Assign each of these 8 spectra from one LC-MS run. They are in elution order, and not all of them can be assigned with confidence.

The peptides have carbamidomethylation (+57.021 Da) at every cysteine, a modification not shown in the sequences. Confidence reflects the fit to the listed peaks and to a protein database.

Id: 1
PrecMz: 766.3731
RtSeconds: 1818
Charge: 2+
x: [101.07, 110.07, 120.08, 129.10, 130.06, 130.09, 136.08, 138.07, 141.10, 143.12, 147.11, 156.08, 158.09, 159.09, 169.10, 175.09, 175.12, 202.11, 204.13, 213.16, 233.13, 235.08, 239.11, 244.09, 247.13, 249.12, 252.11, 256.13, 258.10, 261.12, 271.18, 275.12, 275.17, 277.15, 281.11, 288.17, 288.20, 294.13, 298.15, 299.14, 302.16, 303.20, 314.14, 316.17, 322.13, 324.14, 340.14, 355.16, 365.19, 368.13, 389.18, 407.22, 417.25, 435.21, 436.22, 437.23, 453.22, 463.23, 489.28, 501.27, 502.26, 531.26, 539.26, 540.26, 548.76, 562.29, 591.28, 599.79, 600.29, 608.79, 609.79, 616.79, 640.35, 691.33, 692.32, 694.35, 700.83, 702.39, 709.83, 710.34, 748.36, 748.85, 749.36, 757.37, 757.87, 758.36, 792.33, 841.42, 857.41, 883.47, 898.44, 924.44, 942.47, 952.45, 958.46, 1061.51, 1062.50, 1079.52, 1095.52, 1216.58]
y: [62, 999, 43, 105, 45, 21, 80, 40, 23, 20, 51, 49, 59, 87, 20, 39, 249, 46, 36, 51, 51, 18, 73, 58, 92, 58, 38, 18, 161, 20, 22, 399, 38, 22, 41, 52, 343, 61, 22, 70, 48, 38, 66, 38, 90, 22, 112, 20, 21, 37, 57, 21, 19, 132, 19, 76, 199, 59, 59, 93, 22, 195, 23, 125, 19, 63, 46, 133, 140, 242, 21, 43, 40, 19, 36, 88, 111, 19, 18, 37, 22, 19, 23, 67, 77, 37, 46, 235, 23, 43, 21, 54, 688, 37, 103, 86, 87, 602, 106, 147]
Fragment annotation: 110.07: immonium H, 288.20: y2, 175.12: y1, 600.29: y10-NH3++, 159.09: immonium W, 757.87: prec-NH3++, 757.37: prec-H2O++, 463.23: y8-NH3++, 158.09: y1-NH3, 271.18: y2-NH3
Putative peptide: EWHHSHTDITLR
Reliability: 0.45

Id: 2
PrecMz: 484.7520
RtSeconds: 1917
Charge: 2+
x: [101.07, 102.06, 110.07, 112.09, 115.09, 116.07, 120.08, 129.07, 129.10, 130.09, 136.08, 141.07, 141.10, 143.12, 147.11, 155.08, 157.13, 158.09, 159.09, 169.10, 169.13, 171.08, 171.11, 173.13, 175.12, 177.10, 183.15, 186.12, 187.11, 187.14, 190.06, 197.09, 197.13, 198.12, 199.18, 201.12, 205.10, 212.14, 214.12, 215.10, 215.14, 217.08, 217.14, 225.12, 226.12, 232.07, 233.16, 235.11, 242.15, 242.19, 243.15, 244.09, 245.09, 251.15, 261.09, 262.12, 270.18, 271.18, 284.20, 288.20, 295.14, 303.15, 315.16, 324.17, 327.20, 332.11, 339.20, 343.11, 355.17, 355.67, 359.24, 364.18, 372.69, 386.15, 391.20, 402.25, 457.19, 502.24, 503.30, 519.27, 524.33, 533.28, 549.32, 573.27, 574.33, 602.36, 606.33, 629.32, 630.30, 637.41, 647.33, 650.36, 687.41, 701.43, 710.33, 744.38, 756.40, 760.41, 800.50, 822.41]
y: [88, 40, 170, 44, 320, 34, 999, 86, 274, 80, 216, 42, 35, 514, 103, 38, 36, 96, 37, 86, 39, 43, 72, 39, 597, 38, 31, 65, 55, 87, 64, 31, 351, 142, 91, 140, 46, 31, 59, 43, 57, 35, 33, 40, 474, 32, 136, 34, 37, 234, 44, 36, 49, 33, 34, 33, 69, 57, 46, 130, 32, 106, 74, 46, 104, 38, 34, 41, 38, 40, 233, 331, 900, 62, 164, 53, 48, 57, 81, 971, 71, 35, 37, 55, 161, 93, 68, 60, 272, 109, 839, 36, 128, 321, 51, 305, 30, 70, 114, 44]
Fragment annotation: 519.27: y4, 372.69: y6++, 647.33: y5, 175.12: y1, 197.13: a2, 364.18: y6-NH3++, 744.38: y6, 630.30: y5-NH3, 359.24: y3, 288.20: y2, 158.09: y1-NH3, 101.07: immonium Q, 386.15: PQC internal, 502.24: y4-NH3, 271.18: y2-NH3, 457.19: PQCA internal, 324.17: y5++, 112.09: immonium R-NH3, 225.12: b2, 339.20: LPQ internal
Putative peptide: [-17.0265]-QLPQCALR
Reliability: 0.99
Protein: GRB10-interacting GYF protein 1 (GIGYF1, O75420)
Residues whose order the peaks leave open: Q1-L2

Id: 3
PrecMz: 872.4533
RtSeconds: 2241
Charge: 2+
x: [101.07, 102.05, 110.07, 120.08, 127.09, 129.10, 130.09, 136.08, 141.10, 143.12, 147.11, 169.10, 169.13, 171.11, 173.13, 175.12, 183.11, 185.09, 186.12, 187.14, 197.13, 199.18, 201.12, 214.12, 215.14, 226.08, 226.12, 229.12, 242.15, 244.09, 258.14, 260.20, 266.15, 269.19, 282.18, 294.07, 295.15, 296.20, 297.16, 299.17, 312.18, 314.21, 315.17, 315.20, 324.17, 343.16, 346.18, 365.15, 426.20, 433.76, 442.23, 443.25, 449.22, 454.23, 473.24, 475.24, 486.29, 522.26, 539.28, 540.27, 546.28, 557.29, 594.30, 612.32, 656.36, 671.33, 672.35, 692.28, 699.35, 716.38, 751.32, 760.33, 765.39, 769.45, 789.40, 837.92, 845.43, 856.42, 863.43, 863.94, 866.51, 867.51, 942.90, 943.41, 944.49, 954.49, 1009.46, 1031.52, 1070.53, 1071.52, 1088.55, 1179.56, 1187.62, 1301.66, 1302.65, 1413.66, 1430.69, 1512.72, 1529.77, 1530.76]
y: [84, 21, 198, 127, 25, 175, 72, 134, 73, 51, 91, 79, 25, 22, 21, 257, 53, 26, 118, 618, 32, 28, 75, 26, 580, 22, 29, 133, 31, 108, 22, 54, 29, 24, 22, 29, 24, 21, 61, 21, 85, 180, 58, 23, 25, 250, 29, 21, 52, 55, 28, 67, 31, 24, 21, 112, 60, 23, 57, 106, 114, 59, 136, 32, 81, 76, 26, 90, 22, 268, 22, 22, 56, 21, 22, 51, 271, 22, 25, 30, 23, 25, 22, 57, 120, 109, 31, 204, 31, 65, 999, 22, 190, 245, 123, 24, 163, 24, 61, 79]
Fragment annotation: 1088.55: y10, 187.14: a2, 215.14: b2, 845.43: y7, 716.38: y6, 175.12: y1, 343.16: VEN internal, 1301.66: y12, 1031.52: y9, 110.07: immonium H, 1187.62: y11, 314.21: b3, 1430.69: y13, 594.30: y11++, 136.08: immonium Y, 229.12: VE internal, 944.49: y8, 186.12: NV-CO internal, 546.28: y4, 475.24: y3, 244.09: EN internal, 540.27: b5-NH3, 312.18: y2, 656.36: b6, 1530.76: y14 iso1, 201.12: VE-CO internal, 443.25: b4, 1071.52: y10-NH3, 1529.77: y14, 557.29: b5, 539.28: b5-H2O, 765.39: y14++, 143.12: GL-CO internal, 197.13: b2-H2O, 1070.53: y10-H2O, 242.15: GLA internal, 863.94: prec-NH3++, 442.23: VENV internal, 214.12: NV internal, 295.15: y2-NH3, 1413.66: y13-NH3, 699.35: y6-NH3, 171.11: GL internal, 226.08: EN-H2O internal, 296.20: b3-H2O, 102.05: immonium E
Putative peptide: TIVENVGSVEGLAYHR
Reliability: 0.99
Protein: Prolow-density lipoprotein receptor-related protein 1 (LRP1, Q07954)
Residues whose order the peaks leave open: T1-I2, G11-L12

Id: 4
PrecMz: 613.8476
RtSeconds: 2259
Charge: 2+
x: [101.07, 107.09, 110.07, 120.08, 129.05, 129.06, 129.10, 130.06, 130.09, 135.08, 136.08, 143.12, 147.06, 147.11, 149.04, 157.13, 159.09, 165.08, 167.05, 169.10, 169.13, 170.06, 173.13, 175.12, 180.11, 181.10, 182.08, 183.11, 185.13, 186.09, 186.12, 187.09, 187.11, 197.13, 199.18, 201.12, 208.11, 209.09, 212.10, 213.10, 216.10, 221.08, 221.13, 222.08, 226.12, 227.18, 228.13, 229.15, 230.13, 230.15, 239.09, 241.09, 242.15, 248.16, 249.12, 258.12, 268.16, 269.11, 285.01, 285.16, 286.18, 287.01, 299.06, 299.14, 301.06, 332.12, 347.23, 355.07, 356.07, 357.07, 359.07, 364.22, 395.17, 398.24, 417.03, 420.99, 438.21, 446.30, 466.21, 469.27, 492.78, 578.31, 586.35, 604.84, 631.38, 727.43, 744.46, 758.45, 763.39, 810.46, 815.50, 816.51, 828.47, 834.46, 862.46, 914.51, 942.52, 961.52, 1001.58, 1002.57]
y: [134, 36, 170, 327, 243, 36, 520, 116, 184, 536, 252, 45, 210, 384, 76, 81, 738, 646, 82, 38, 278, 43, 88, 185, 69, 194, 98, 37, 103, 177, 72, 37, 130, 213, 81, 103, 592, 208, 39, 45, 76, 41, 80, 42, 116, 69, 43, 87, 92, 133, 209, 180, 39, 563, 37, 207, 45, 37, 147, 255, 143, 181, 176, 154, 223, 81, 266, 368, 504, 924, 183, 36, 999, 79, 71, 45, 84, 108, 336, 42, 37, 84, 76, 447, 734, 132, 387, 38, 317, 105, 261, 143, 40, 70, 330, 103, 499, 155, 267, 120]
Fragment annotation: 395.17: b3-NH3, 159.09: immonium W, 631.38: y6, 208.11: b2-H2O, 248.16: y2, 129.10: y1-H2O, 604.84: prec-H2O++, 744.46: y7, 147.11: y1, 466.21: b4-NH3, 862.46: b8-H2O, 763.39: b7-H2O, 1001.58: y9, 347.23: y3, 815.50: y8, 285.16: GQV internal, 209.09: b2-NH3, 258.12: WA internal, 130.09: y1-NH3, 186.09: GQ internal, 961.52: b9-H2O, 101.07: a1, 230.15: y2-H2O, 727.43: y7-NH3, 226.12: b2, 446.30: y4, 185.13: AL internal, 201.12: VT internal, 230.13: WA-CO internal, 173.13: VT-CO internal, 578.31: b5-H2O, 157.13: AL-CO internal, 398.24: LGQV internal, 228.13: QV internal, 242.15: ALG internal, 492.78: y9-NH3++, 183.11: VT-H2O internal, 364.22: y7-NH3++
Putative peptide: QPWALGQVVTK
Reliability: 0.99
Protein: Leucine-rich repeat and WD repeat-containing protein 1 (LRWD1, Q9UFC0)
Residues whose order the peaks leave open: Q1-P2, G6-Q7

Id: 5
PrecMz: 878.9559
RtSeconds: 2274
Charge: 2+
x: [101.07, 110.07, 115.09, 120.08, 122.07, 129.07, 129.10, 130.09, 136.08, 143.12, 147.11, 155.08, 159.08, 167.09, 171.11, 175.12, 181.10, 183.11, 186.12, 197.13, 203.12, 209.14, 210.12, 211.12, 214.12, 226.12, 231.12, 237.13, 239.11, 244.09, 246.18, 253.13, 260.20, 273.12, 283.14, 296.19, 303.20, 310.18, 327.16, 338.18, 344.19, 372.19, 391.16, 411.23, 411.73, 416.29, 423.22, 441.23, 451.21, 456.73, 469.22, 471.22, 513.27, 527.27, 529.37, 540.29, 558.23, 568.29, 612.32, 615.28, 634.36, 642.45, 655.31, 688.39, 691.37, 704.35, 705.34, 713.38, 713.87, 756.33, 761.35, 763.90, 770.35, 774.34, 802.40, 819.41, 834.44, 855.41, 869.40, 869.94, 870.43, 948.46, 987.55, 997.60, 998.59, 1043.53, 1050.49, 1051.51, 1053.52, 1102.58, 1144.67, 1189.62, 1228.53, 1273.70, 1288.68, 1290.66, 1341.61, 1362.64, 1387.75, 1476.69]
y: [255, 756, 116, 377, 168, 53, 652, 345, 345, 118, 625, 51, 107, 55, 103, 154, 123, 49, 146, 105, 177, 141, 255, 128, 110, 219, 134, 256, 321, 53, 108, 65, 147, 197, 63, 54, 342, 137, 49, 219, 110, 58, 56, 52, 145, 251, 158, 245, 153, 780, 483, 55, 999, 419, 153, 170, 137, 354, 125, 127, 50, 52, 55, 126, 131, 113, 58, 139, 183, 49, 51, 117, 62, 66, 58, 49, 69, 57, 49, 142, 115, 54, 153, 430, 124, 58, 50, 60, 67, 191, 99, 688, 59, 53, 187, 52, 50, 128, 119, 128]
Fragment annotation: 110.07: immonium H, 1189.62: y11, 129.10: y1-H2O, 147.11: y1, 469.22: b4, 568.29: b5, 130.09: y1-NH3, 303.20: y3, 101.07: immonium Q, 416.29: y4, 441.23: a4, 338.18: THV internal, 1102.58: y10, 1288.68: y12, 713.87: y13++ iso1, 203.12: a2, 540.29: a5, 987.55: y9, 451.21: b4-H2O, 529.37: y5, 869.94: prec-H2O++, 713.38: y13++, 558.23: b10++, 231.12: b2, 763.90: y14++, 246.18: y2, 770.35: b7, 1228.53: b11, 655.31: b6, 642.45: y6, 1341.61: b12
Putative peptide: VMTHVSN[+0.9840]GCQLLLGVK
Reliability: 0.99
Protein: Transcription factor JunB (JUNB, P17275)
Residues whose order the peaks leave open: V1-M2, G8-Q10

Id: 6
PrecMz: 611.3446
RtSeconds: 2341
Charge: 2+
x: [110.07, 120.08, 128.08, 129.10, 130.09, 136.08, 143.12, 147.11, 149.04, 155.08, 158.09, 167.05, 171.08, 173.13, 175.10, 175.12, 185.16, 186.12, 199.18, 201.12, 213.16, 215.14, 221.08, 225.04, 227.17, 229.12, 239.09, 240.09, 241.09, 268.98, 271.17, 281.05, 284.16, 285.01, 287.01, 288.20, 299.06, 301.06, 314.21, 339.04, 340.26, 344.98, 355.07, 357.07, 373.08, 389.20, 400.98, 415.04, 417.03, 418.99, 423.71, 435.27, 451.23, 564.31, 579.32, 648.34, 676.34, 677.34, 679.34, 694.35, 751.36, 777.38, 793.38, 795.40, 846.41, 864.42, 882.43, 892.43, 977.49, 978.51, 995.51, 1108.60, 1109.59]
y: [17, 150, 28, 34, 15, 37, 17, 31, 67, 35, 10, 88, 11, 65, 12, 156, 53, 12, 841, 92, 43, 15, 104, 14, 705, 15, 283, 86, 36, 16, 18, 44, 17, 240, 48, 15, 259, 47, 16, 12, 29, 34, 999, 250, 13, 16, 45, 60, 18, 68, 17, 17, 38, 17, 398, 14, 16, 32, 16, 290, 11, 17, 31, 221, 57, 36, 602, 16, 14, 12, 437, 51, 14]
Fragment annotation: 199.18: a2, 227.17: b2, 882.43: y8, 995.51: y9, 579.32: y5, 694.35: y6, 795.40: y7, 175.12: y1, 120.08: immonium F, 201.12: IS internal, 173.13: IS-CO internal, 1108.60: y10, 864.42: y8-H2O, 340.26: b3, 271.17: y2-NH3, 435.27: y3, 777.38: y7-H2O, 676.34: y6-H2O, 314.21: LIS internal, 389.20: y7-H2O++, 288.20: y2, 158.09: y1-NH3
Putative peptide: ILISTN[+0.9840]GSFIR
Reliability: 0.99
Protein: WD repeat-containing protein 82 (WDR82, Q6UXN9)
Residues whose order the peaks leave open: G7-S8

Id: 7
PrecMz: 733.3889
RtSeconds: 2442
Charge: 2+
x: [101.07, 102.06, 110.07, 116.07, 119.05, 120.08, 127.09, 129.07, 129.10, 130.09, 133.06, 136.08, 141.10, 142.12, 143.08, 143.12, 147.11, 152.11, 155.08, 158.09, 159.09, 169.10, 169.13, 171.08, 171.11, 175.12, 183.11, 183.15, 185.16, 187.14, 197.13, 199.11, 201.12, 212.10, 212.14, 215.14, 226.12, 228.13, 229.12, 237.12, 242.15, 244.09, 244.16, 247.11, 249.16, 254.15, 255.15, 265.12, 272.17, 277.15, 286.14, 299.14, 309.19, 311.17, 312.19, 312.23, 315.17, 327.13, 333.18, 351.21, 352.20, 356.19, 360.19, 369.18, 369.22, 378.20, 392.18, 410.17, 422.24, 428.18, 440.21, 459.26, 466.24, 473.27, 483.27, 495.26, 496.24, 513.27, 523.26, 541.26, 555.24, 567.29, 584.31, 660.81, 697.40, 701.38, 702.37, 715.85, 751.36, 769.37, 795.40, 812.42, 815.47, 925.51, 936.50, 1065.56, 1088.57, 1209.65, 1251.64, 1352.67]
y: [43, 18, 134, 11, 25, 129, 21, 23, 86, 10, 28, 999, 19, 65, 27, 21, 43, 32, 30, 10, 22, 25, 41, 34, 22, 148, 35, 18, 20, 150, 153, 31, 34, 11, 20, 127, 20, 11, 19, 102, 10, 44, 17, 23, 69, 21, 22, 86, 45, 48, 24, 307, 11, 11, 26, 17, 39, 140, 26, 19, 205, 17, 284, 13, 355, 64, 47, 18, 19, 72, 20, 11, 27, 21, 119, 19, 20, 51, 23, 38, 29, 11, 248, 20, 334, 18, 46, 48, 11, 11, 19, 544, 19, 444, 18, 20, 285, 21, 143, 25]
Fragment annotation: 136.08: immonium Y, 812.42: y7, 925.51: y8, 369.22: y3, 697.40: y6, 299.14: YY-CO internal, 1088.57: y9, 360.19: b3-H2O, 584.31: y5, 352.20: y3-NH3, 197.13: b2-H2O, 187.14: a2, 175.12: y1, 1251.64: y10, 327.13: YY internal, 215.14: b2, 483.27: y4, 237.12: TY-CO internal, 265.12: TY internal, 428.18: TYY internal, 249.16: YL-CO internal, 378.20: b3, 513.27: a4, 277.15: YL internal, 392.18: YLD internal, 272.17: y2, 541.26: b4, 201.12: LD-CO internal, 555.24: YYLD internal, 466.24: y4-NH3, 1352.67: y11, 523.26: b4-H2O, 247.11: TY-H2O internal, 255.15: y2-NH3, 440.21: YYL internal, 351.21: y3-H2O, 229.12: LD internal, 795.40: y7-NH3, 410.17: TYY-H2O internal, 751.36: b6-H2O, 212.10: NP internal, 769.37: b6, 567.29: y5-NH3, 158.09: y1-NH3
Putative peptide: LTYYLDITNPPR
Reliability: 0.99
Protein: NADPH--cytochrome P450 reductase (POR, P16435)
Residues whose order the peaks leave open: none

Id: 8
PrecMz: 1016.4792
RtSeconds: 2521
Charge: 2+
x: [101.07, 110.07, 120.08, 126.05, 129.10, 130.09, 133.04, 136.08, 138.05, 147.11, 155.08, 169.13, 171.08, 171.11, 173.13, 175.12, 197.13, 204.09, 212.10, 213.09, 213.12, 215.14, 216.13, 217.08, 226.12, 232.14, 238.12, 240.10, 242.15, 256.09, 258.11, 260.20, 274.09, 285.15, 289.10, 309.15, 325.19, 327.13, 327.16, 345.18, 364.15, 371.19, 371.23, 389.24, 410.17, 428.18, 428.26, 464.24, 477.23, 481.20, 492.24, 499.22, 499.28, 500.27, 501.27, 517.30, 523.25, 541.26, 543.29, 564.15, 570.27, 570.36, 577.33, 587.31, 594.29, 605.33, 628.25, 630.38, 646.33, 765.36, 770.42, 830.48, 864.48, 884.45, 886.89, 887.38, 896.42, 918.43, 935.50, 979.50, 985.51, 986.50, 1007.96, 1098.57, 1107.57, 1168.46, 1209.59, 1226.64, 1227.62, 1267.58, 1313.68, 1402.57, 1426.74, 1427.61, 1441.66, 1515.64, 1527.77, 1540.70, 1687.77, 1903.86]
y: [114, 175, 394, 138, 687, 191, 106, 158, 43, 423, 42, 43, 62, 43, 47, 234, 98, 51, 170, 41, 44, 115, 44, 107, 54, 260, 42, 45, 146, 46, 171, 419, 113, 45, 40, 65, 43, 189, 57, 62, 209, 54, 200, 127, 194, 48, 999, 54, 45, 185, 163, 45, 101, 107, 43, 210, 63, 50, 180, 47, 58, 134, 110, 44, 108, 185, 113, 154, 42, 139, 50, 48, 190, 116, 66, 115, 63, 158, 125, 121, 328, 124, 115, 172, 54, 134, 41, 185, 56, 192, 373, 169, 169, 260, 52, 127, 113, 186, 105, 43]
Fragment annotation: 129.10: y1-H2O, 147.11: y1, 260.20: y2, 120.08: immonium F, 1427.61: y11, 517.30: y4, 364.15: SEF internal, 371.23: y3-H2O, 1267.58: y10, 130.09: y1-NH3, 864.48: y7, 1540.70: y12, 605.33: b5, 1402.57: b11, 492.24: b4, 630.38: y5, 765.36: b6, 1168.46: b9, 1515.64: b12, 389.24: y3, 979.50: y8, 887.38: b14++ iso1, 1007.96: prec-NH3++, 101.07: immonium Q, 628.25: b10++, 577.33: a5, 500.27: y4-NH3, 133.04: immonium C(cam), 1687.77: y13, 499.28: y4-H2O, 886.89: b14++, 345.18: b3, 327.16: b3-H2O, 1107.57: y9, 564.15: CCQD internal, 477.23: SEFL internal, 216.13: b2, 587.31: b5-H2O, 1903.86: y15
Putative peptide: KSEFLCCQDSFLQEIK
Reliability: 0.99
Protein: DNA-directed RNA polymerase III subunit RPC1 (POLR3A, O14802)
Residues whose order the peaks leave open: none

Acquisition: The analysed material came from Homo sapiens. Recorded for this sample: run type: fraction series; strain: HCCLM3; material: cells; health: hepatocellular carcinoma; method: Q Exactive, data-dependent LC-MS/MS. The peptide ions were fragmented by HCD.